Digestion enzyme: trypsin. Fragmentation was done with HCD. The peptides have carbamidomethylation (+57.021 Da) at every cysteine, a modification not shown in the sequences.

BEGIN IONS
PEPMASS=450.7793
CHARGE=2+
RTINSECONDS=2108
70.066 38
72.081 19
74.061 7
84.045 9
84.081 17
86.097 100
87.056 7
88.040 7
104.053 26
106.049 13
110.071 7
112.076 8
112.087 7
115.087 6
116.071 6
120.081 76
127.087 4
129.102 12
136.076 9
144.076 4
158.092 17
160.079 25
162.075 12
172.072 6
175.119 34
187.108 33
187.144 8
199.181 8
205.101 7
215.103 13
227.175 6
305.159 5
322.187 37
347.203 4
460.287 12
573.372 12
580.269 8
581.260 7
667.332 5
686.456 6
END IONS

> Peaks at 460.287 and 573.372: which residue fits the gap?
Gap of 113.085 observed, consistent with residue mass 113.084 for leucine or isoleucine (L/I).

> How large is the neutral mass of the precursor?
The neutral mass is 899.544 Da, from (m/z − 1.00728) × 2.

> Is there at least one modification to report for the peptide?
No, none.

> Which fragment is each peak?
175.119 [y1+], 347.203 [y3+], 460.287 [y4+], 573.372 [y5+], 686.456 [y6+], 215.103 [b2+], 158.092 [y1-NH3+], 88.040 [a1+], 187.108 [a2+], 72.081 [immonium V], 74.061 [immonium T], 86.097 [immonium L/I], 112.087 [immonium R-NH3]

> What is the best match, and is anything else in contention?
  DVILIATR - 99%

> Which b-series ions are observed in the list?
b2.